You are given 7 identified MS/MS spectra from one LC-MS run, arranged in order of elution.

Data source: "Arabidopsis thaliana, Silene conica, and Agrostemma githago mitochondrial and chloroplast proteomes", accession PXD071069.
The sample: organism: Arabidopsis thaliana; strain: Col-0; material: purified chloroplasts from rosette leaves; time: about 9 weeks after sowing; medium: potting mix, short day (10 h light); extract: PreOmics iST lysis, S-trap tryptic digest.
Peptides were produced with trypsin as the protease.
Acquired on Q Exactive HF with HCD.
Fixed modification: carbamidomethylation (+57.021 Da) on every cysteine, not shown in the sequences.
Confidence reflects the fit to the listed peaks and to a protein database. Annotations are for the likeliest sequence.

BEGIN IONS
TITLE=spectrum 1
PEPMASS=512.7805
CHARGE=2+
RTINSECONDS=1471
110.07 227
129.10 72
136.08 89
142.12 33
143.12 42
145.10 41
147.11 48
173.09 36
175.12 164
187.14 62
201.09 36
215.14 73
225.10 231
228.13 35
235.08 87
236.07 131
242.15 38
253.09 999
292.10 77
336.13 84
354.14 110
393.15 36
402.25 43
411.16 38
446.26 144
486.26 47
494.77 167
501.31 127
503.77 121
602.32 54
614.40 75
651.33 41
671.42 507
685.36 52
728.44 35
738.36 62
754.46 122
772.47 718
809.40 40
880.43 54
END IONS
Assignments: 253.09 = b2 | 772.47 = y7 | 671.42 = y6 | 225.10 = a2 | 110.07 = Imm-H | 175.12 = y1 | 446.26 = y8-H2O++ | 501.31 = y4 | 754.46 = y7-H2O | 503.77 = prec-H2O++ | 354.14 = b3 | 235.08 = b2-H2O | 336.13 = b3-H2O | 614.40 = y5 | 402.25 = y3 | 411.16 = b4 | 393.15 = b4-H2O | 228.13 = int(VQ)
Candidate: DHTGIVQVR, 99%
Formula: C43H73N15O14 | Theoretical neutral mass: 1023.5461 Da | Matched intensity: 74% | Neutral mass: 1023.546 Da | Residues whose order the peaks leave open: D1-H2, Q7-V8

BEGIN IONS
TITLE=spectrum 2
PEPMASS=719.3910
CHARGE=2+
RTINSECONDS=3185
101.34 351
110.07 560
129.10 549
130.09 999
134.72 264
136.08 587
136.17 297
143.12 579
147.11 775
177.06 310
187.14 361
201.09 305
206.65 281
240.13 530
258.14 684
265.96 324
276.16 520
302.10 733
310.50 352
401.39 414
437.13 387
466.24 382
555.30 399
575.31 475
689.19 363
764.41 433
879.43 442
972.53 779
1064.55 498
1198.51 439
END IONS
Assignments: 130.09 = y1-NH3 | 972.53 = y9 | 147.11 = y1 | 258.14 = b3 | 143.12 = a2 | 110.07 = Imm-H | 129.10 = y1-H2O | 240.13 = b3-H2O | 276.16 = y2 | 575.31 = y5 | 764.41 = b8 | 555.30 = y10++ | 466.24 = b5 | 201.09 = int(AE)
Candidate: AVSAHNALVAEVEK, 99%
Formula: C62H104N18O21 | Theoretical neutral mass: 1436.7623 Da | Matched intensity: 55% | Neutral mass: 1436.767 Da | Residues whose order the peaks leave open: A1-S3, N6-L8, A10-V12

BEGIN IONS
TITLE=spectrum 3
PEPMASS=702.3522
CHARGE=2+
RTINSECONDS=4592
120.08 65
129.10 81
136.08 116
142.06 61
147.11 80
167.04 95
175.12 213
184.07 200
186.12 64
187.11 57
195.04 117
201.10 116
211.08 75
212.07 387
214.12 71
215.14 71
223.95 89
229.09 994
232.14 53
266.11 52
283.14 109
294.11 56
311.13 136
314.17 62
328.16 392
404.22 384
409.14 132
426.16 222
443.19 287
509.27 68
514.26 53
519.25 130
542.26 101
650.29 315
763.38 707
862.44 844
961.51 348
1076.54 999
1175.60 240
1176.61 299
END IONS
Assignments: 1076.54 = y10 | 229.09 = b2 | 862.44 = y8 | 763.38 = y7 | 328.16 = b3 | 212.07 = b2-NH3 | 404.22 = y4 | 961.51 = y9 | 650.29 = y6 | 1176.61 = y11 iso1 | 443.19 = b4 | 1175.60 = y11 | 426.16 = b4-NH3 | 175.12 = y1 | 311.13 = b3-NH3 | 519.25 = y5 | 201.10 = a2 | 542.26 = b5 | 211.08 = b2-H2O | 214.12 = int(NV) | 186.12 = int(NV-CO) | 314.17 = int(VDV) | 232.14 = y2 | 514.26 = a5
Candidate: NNVDVVIMDTAGR, 99%
Formula: C57H98N18O21S | Theoretical neutral mass: 1402.6875 Da | Matched intensity: 84% | Neutral mass: 1402.690 Da | Residues whose order the peaks leave open: T10-A11

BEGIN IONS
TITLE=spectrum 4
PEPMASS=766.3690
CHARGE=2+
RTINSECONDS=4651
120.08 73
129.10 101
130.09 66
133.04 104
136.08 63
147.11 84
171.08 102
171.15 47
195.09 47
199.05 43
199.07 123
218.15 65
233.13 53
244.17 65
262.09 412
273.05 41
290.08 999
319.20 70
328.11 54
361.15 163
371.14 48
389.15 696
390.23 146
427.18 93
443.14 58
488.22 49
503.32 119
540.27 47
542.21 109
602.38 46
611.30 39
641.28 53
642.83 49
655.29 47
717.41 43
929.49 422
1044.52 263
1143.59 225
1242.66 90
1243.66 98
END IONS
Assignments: 290.08 = b2 | 389.15 = b3 | 929.49 = y9 | 262.09 = a2 | 1044.52 = y10 | 1143.59 = y11 | 361.15 = a3 | 390.23 = y4 | 503.32 = y5 | 133.04 = a1 | 129.10 = y1-H2O | 1243.66 = y12 iso1 | 427.18 = int(VDPD) | 1242.66 = y12 | 147.11 = y1 | 319.20 = y3 | 130.09 = y1-NH3 | 218.15 = y2 | 443.14 = int(DPDD) | 328.11 = int(DPD) | 488.22 = b4 | 371.14 = b3-H2O | 540.27 = int(PDDVI) | 602.38 = y6 | 717.41 = y7 | 611.30 = int(PDDVIA)
Candidate: CEVVDPDDVIATAK, 99%
Formula: C64H106N16O25S | Theoretical neutral mass: 1530.7236 Da | Matched intensity: 83% | Neutral mass: 1530.723 Da | Residues whose order the peaks leave open: C1-E2, P6-D7

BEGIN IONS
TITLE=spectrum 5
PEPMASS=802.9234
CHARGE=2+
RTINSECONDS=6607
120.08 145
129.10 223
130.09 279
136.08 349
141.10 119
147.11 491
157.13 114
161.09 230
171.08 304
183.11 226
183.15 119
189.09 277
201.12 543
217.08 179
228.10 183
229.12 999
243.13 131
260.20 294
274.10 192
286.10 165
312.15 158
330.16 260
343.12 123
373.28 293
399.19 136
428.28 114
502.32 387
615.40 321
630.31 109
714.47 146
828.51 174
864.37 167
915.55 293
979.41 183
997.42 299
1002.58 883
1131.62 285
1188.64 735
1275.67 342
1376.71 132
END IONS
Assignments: 229.12 = b2 | 1002.58 = y9 | 1188.64 = y11 | 201.12 = a2 | 147.11 = y1 | 502.32 = y4 | 1275.67 = y12 | 615.40 = y5 | 171.08 = int(TS-H2O) | 260.20 = y2 | 373.28 = y3 | 915.55 = y8 | 1131.62 = y10 | 130.09 = y1-NH3 | 189.09 = int(TS) | 330.16 = b3 | 161.09 = int(TS-CO) | 129.10 = y1-H2O | 274.10 = int(SGE) | 217.08 = int(DT) | 828.51 = y7 | 312.15 = b3-H2O | 714.47 = y6 | 399.19 = b4-H2O | 1376.71 = y13 | 243.13 = int(LE)
Candidate: LDTSGESSNVLELIK, 99%
Formula: C68H117N17O27 | Theoretical neutral mass: 1603.8305 Da | Matched intensity: 78% | Neutral mass: 1603.832 Da | Residues whose order the peaks leave open: L1-D2

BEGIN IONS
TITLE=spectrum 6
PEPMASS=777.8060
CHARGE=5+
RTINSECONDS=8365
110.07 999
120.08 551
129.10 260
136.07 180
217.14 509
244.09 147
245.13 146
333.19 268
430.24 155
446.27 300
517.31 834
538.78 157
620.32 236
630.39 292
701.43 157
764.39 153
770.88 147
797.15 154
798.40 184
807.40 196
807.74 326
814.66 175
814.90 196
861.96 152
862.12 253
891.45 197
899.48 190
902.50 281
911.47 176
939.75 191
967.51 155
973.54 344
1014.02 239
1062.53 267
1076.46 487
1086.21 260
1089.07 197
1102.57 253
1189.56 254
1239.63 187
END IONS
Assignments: 110.07 = Imm-H | 517.31 = y5 | 120.08 = Imm-F | 217.14 = a2 | 1076.46 = b9 | 973.54 = y10 | 807.74 = b22+++ iso1 | 446.27 = y4 | 630.39 = y6 | 902.50 = y9 | 333.19 = y3 | 1189.56 = b10 | 1102.57 = y11 | 620.32 = y12++ | 1089.07 = y21++ | 807.40 = b22+++ | 899.48 = y26+++ | 1239.63 = y12 | 798.40 = b14++ | 136.07 = Imm-Y | 701.43 = y7 | 861.96 = y17++ | 245.13 = b2
Candidate: MIYRPDNGEILGVHIFGLHAADLIHEASNAIALGTR, 90%
Formula: C173H274N50O50S | Theoretical neutral mass: 3884.0156 Da | Matched intensity: 70% | Neutral mass: 3883.994 Da | Residues whose order the peaks leave open: M1-I2, Y3-E9, L11-H14, F16-H19, A20-D22, S28-N29, G34-R36

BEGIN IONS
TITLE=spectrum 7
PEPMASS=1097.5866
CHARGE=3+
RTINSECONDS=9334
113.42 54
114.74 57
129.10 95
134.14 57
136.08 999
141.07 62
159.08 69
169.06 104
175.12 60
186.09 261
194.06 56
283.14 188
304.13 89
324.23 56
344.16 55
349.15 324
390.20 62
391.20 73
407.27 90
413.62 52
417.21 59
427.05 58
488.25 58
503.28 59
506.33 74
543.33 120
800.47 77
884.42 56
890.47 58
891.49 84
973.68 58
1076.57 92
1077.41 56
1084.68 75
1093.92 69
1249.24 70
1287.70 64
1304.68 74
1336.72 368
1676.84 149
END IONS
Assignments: 136.08 = Imm-Y | 349.15 = b3 | 186.09 = b2 | 1676.84 = y15 | 543.33 = y5 | 169.06 = b2-NH3 | 1076.57 = y9 | 407.27 = int(PPLV) | 800.47 = y7 | 506.33 = int(PPLVV) | 1304.68 = y11 | 391.20 = int(NYL) | 159.08 = int(AS) | 1287.70 = y24++ | 141.07 = int(AS-H2O) | 175.12 = y1
Candidate: ANYLASPPLVVAYALAGTVDIDFEKEPIGTR, 90%
Formula: C151H236N36O46 | Theoretical neutral mass: 3289.7234 Da | Matched intensity: 58% | Neutral mass: 3289.738 Da | Residues whose order the peaks leave open: A1-N2, L4-P7, P8-A16, G17-D20, I21-D22, F23-E24, K25-E26, P27-T30